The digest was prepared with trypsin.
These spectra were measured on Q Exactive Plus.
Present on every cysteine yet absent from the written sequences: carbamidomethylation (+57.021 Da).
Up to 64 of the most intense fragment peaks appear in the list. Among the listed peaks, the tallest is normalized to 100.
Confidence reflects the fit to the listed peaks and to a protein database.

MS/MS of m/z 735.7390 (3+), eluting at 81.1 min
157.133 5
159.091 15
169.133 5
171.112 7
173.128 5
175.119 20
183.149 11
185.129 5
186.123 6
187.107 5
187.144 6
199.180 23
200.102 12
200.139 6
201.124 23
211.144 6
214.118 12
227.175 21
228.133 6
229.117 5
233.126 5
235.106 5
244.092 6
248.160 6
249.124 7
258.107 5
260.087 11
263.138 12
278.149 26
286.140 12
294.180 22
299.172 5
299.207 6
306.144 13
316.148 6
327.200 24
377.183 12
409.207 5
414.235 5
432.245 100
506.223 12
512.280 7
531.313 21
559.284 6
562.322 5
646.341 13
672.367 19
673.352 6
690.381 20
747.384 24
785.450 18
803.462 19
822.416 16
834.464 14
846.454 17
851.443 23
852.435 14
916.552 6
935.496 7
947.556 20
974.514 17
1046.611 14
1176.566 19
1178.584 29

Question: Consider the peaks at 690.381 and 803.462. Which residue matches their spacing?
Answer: Gap: 113.081 | Match: leucine or isoleucine (L/I) | Residue mass: 113.084

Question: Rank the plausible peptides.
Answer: QAYTILLILSDGAVTDVPSTK
Confidence: 99%
Lower-ranked matches: none

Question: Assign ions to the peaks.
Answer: y4 at 432.245; y7 at 747.384; y5 at 531.313; b6 at 690.381; b6-18 at 672.367; b7 at 803.462; y12 at 1176.566; b7-18 at 785.450; y8 at 846.454; y10 at 974.514; y6 at 646.341; PST internal at 286.140; b2 at 200.102; SDG internal at 260.087; b5-18 at 559.284; y2 at 248.160; DGA internal at 244.092; GAV internal at 228.133; LSD internal at 316.148; b6-17 at 673.352; b8 at 916.552; y4-18 at 414.235

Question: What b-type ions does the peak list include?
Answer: b2, b6, b7 and b8.

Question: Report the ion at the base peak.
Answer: The ion y4 gives the peak at m/z 432.245; it corresponds to the last 4 residues (PSTK), charge 1+.